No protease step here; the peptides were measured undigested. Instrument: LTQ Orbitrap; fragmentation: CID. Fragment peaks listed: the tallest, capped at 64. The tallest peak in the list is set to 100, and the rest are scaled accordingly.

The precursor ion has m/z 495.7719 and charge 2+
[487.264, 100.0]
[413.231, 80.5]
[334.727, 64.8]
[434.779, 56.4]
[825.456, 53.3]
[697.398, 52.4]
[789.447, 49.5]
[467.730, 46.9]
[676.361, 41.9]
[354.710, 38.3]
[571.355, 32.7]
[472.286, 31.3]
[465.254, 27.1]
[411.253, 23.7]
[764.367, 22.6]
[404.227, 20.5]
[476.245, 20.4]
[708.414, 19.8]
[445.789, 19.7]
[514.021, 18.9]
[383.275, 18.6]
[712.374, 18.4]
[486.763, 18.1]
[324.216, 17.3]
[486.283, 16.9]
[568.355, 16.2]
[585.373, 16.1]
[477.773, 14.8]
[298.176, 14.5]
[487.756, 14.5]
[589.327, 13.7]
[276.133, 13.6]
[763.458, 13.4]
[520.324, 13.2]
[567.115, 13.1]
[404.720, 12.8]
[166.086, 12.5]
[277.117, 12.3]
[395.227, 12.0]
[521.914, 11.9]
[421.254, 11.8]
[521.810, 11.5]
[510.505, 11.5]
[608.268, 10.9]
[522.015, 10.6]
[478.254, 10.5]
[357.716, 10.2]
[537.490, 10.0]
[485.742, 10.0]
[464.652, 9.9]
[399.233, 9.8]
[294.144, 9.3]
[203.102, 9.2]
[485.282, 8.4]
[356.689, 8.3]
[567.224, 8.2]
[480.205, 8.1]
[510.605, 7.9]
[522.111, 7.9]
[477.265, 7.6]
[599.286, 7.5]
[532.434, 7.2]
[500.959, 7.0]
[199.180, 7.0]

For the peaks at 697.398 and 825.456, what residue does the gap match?
The gap amounts to 128.058; the matching residue is glutamine (Q) at residue mass 128.059.

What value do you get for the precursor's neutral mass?
Subtract 1.00728 from the m/z and multiply the result by 2: 989.529 Da.

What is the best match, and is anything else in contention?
{"ILRGGAEQF": 0.99}

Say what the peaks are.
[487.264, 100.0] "none"
[413.231, 80.5] "b8(2+)"
[334.727, 64.8] "none"
[434.779, 56.4] "none"
[825.456, 53.3] "b8"
[697.398, 52.4] "b7"
[789.447, 49.5] "none"
[467.730, 46.9] "none"
[676.361, 41.9] "none"
[354.710, 38.3] "none"
[571.355, 32.7] "none"
[472.286, 31.3] "none"
[465.254, 27.1] "none"
[411.253, 23.7] "none"
[764.367, 22.6] "y7"
[404.227, 20.5] "b8-H2O(2+)"
[476.245, 20.4] "none"
[708.414, 19.8] "none"
[445.789, 19.7] "none"
[514.021, 18.9] "none"
[383.275, 18.6] "b3"
[712.374, 18.4] "none"
[486.763, 18.1] "parent-H2O(2+)"
[324.216, 17.3] "none"
[486.283, 16.9] "none"
[568.355, 16.2] "b6"
[585.373, 16.1] "none"
[477.773, 14.8] "none"
[298.176, 14.5] "none"
[487.756, 14.5] "none"
[589.327, 13.7] "none"
[276.133, 13.6] "y2-H2O"
[763.458, 13.4] "none"
[520.324, 13.2] "none"
[567.115, 13.1] "none"
[404.720, 12.8] "b8-NH3(2+)"
[166.086, 12.5] "y1"
[277.117, 12.3] "y2-NH3"
[395.227, 12.0] "none"
[521.914, 11.9] "none"
[421.254, 11.8] "none"
[521.810, 11.5] "none"
[510.505, 11.5] "none"
[608.268, 10.9] "y6"
[522.015, 10.6] "none"
[478.254, 10.5] "none"
[357.716, 10.2] "none"
[537.490, 10.0] "none"
[485.742, 10.0] "none"
[464.652, 9.9] "none"
[399.233, 9.8] "none"
[294.144, 9.3] "y2"
[203.102, 9.2] "none"
[485.282, 8.4] "none"
[356.689, 8.3] "none"
[567.224, 8.2] "none"
[480.205, 8.1] "none"
[510.605, 7.9] "none"
[522.111, 7.9] "none"
[477.265, 7.6] "none"
[599.286, 7.5] "none"
[532.434, 7.2] "none"
[500.959, 7.0] "none"
[199.180, 7.0] "a2"

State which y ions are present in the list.
y1, y2, y6 and y7.

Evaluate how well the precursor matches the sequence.
The m/z should be 495.7720 in theory, so the error is -0.2 ppm.

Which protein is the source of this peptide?
T-complex protein 1 subunit eta (CCT7, Q99832), residues 373 to 381.

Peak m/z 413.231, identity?
m/z: 413.231 | Ion: b8(2+) | Description: the first 8 residues (ILRGGAEQ), charge 2+